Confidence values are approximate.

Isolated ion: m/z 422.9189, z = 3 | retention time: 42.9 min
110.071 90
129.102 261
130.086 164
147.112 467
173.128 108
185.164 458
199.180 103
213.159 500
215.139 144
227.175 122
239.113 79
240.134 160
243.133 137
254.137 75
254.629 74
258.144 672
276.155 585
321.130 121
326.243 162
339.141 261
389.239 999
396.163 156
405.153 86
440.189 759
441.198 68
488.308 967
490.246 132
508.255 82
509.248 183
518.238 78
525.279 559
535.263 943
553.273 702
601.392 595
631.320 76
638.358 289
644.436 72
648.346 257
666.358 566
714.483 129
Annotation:
m/z 147.11: y1
m/z 276.16: y2
m/z 389.24: y3
m/z 488.31: y4
m/z 601.39: y5
m/z 714.48: y6
m/z 339.14: b3
m/z 440.19: b4
m/z 553.27: b5
m/z 666.36: b6
m/z 129.10: y1-H2O
m/z 130.09: y1-NH3
m/z 258.14: y2-H2O
m/z 321.13: b3-H2O
m/z 535.26: b5-H2O
m/z 648.35: b6-H2O
m/z 525.28: a5
m/z 638.36: a6
m/z 185.16: LV-CO internal
m/z 199.18: IL-CO internal
m/z 213.16: LV internal
m/z 215.14: TI internal
m/z 227.18: IL internal
m/z 239.11: HT internal
m/z 243.13: LE internal
m/z 326.24: LLV internal
m/z 110.07: H immonium
Call: SNHTILLVLEK
Estimated probability: 0.99
Calculated monoisotopic mass: 1265.7343 Da; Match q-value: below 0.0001; Order taken from the database: S1-H3

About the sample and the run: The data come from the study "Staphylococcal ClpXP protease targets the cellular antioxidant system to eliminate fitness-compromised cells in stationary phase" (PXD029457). In terms of species, the sample is from Staphylococcus aureus. Digestion protease: trypsin. Note that the instrument was Orbitrap Fusion Lumos.